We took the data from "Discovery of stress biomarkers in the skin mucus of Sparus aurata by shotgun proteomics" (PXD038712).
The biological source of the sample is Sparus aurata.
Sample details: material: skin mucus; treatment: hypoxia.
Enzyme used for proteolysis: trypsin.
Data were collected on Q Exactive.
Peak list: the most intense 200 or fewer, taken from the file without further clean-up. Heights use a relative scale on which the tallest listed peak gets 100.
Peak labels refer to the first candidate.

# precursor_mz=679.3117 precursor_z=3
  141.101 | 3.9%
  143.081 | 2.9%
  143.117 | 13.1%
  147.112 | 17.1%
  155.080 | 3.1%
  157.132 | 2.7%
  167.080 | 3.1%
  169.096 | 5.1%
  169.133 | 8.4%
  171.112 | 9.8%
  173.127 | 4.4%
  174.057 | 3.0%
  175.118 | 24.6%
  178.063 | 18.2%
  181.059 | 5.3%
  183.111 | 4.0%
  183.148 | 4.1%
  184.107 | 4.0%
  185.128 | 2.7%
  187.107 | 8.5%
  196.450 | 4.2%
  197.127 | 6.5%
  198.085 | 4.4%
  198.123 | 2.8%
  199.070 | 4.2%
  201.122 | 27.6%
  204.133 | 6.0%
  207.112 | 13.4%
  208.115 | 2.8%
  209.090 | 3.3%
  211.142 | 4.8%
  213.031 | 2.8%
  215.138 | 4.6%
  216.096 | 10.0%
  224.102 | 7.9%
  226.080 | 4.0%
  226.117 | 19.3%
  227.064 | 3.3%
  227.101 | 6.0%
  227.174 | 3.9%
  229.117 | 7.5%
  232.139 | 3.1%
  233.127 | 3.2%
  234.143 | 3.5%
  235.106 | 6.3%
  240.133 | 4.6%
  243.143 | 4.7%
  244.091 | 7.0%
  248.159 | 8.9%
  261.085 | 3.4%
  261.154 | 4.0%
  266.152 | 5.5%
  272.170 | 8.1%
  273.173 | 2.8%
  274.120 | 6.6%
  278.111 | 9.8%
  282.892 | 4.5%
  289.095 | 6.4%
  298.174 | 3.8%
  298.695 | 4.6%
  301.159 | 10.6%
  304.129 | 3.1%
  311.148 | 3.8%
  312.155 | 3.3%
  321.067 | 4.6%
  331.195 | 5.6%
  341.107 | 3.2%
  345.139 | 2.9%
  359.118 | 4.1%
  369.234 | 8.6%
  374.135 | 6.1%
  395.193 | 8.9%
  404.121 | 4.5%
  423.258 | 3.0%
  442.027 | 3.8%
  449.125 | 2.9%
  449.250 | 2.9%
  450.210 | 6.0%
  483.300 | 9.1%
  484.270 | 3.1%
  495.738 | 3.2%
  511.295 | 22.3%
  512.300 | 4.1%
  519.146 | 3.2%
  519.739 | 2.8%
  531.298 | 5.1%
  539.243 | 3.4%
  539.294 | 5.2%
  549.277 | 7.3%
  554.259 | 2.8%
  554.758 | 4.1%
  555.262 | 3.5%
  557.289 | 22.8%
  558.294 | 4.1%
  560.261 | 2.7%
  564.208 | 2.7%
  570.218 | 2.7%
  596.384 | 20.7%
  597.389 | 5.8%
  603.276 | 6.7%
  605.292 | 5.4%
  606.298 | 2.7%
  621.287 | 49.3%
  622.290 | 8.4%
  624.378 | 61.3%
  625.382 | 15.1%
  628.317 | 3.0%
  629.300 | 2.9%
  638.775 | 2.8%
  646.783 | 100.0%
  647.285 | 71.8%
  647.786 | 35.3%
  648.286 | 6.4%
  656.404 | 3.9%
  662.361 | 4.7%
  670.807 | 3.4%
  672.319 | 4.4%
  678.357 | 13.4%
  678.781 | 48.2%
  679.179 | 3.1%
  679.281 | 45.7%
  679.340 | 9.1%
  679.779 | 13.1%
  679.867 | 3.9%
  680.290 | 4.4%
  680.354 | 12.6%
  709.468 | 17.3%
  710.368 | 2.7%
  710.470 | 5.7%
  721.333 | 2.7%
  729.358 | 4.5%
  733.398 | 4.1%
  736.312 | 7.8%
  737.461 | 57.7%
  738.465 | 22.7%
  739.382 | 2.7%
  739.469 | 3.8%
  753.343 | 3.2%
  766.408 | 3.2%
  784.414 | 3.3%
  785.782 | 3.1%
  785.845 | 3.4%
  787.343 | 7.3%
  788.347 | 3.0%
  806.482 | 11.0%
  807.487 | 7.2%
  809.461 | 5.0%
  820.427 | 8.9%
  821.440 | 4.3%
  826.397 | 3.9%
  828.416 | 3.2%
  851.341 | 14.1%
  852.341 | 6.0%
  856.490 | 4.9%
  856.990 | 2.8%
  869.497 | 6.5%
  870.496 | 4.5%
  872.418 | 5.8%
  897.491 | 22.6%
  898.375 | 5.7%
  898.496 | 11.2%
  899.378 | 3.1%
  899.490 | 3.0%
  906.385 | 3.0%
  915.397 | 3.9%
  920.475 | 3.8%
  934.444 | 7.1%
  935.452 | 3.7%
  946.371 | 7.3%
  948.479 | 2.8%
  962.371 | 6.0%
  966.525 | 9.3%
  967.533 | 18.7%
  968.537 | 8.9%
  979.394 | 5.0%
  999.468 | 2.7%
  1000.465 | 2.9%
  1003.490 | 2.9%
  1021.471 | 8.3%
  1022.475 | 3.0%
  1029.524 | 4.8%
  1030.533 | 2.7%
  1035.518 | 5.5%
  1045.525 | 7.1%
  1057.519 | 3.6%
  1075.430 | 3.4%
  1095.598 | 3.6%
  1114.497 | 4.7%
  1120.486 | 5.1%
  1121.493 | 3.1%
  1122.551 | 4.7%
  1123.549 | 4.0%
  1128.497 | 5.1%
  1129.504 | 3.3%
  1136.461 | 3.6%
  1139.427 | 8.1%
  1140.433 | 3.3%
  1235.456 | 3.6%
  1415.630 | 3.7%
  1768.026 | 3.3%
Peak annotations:
147.112,y1+
248.159,y2+
301.159,b3+
311.148,y5++
331.195,y3-CH4SO+
359.118,QDD internal
369.234,b7++
374.135,PEM(ox) internal
395.193,y3+
404.121,C(cam)QD internal
449.125,C(cam)C(cam)Q internal
449.250,b8++
483.300,a5+
511.295,b5+
512.300,b5+ isotope
519.146,C(cam)QDD internal
557.289,y5-CH4SO+
558.294,y5-CH4SO+ isotope
570.218,y9++
596.384,a6+
597.389,a6+ isotope
603.276,y5-H2O+
621.287,y5+
622.290,y5+ isotope
624.378,b6+
625.382,b6+ isotope
672.319,y6-CH4SO+
709.468,a7+
710.470,a7+ isotope
736.312,y6+
737.461,b7+
738.465,b7+ isotope
739.469,b7+ 2nd isotope
787.343,y7-CH4SO+
788.347,y7-CH4SO+ isotope
851.341,y7+
852.341,y7+ isotope
869.497,a8+
870.496,a8+ isotope
897.491,b8+
898.496,b8+ isotope
915.397,y8-CH4SO+
962.371,y8-NH3+
979.394,y8+
1029.524,a9+
1030.533,a9+ isotope
1057.519,b9+
1075.430,y9-CH4SO+
1139.427,y9+
1140.433,y9+ isotope
1235.456,y10-CH4SO+
1415.630,b12+
Proposed peptide: SGRPIILC(cam)C(cam)QDDPEM(ox)TK (prob. 99%)
Modified residues: carbamidomethylation on C8, carbamidomethylation on C9 and oxidation on M15
Calculated mass: 2034.9173 Da
Share of listed intensity explained: 34%
Cleavages seen: 12 of 16
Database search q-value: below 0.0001
Species: Sparus aurata
Order taken from the database: S1-R3, P4-I5, P13-E14